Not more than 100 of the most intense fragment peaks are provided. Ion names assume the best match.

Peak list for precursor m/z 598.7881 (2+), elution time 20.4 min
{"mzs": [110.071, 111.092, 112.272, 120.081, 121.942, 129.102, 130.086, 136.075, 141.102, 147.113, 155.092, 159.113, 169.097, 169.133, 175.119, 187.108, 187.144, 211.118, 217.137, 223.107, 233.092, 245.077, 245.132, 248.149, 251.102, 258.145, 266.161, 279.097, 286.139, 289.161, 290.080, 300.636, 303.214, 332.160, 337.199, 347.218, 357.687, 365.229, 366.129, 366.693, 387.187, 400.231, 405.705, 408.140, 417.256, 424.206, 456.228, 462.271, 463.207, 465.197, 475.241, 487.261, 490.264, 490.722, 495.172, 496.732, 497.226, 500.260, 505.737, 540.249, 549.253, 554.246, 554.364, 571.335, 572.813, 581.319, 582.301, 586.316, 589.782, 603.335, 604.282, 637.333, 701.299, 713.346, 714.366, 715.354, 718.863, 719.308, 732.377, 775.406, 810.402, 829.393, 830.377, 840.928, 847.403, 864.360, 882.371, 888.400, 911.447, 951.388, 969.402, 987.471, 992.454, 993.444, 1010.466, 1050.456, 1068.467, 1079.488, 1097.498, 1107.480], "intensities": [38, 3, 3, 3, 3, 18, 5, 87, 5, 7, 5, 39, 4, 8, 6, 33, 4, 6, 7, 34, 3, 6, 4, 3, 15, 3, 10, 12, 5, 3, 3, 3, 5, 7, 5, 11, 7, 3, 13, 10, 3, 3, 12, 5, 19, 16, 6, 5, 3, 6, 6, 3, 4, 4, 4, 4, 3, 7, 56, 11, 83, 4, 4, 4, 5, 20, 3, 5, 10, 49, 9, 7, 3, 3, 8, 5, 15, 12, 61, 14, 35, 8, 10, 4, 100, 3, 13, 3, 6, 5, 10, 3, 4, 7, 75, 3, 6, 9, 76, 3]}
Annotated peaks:
147.113	y1
303.214	y2
417.256	y3
603.335	y4
732.377	y5
366.693	y5++
847.403	y6
424.206	y6++
1010.466	y7
505.737	y7++
1097.498	y8
549.253	y8++
187.108	b2
465.197	b4
1050.456	b8
129.102	y1-H2O
130.086	y1-NH3
400.231	y3-NH3
714.366	y5-H2O
715.354	y5-NH3
357.687	y5-H2O++
829.393	y6-H2O
830.377	y6-NH3
992.454	y7-H2O
993.444	y7-NH3
496.732	y7-H2O++
497.226	y7-NH3++
1079.488	y8-H2O
540.249	y8-H2O++
169.097	b2-H2O
332.160	b3-H2O
159.113	a2
589.782	parent-H2O++
223.107	internal SY-CO
233.092	internal SY-H2O
245.077	internal DE
251.102	internal SY
279.097	internal YD
366.129	internal SYD
408.140	internal YDE
495.172	internal SYDE
136.075	imm(Y)
Sequence: VSYDEWNRK
Posterior probability: 99%
Formula: C53H77N15O17
Backbone bonds with an ion: 8 of 8
Neutral mass: 1195.562 Da

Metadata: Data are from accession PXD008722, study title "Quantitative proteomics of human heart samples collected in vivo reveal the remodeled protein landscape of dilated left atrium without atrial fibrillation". Species sampled: Homo sapiens. Sample conditions: material: right atrium biopsy; clinical group: mitral valve regurgitation; fraction: 3. Enzyme: trypsin. Fragmentation by HCD; spectra measured on Q Exactive.